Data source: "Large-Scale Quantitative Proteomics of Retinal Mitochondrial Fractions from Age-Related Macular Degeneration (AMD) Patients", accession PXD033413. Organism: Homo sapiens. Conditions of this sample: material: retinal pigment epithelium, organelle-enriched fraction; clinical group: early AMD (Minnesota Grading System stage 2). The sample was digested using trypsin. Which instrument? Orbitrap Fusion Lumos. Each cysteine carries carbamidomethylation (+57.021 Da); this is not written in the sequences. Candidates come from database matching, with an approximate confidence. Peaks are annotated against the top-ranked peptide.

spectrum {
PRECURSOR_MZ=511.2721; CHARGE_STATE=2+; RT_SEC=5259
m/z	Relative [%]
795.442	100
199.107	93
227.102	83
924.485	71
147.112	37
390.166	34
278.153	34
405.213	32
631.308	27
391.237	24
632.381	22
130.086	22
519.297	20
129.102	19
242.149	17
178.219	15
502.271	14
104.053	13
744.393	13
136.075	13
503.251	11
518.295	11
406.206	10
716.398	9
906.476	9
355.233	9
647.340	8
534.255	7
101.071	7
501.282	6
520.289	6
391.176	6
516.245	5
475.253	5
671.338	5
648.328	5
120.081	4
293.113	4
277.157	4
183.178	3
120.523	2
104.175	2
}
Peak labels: imm Q 101.071, imm M 104.053, y1-H2O 129.102, y1-NH3 130.086, imm Y 136.075, y1 147.112, a2 199.107, b2 227.102, internal LQ 242.149, internal YL 277.157, y2 278.153, internal EY 293.113, internal LQL 355.233, b3 390.166, y3 391.237, internal YLQ 405.213, a4 475.253, y4-H2O 501.282, p-H2O++ 502.271, b4 503.251, internal YLQL 518.295, y4 519.297, internal EYLQ 534.255, b5 631.308, y5 632.381, a6 716.398, b6 744.393, y6 795.442, y7-H2O 906.476, y7 924.485
Assignment: PEYLQLMK (secure)
Matched intensity: 91%
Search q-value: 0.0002
Protein: Erlin-2 (ERLIN2, O94905)
Position in protein: 278-285
Species: Homo sapiens
Measured neutral mass: 1020.530 Da
Peptide ends: one end was not made by the enzyme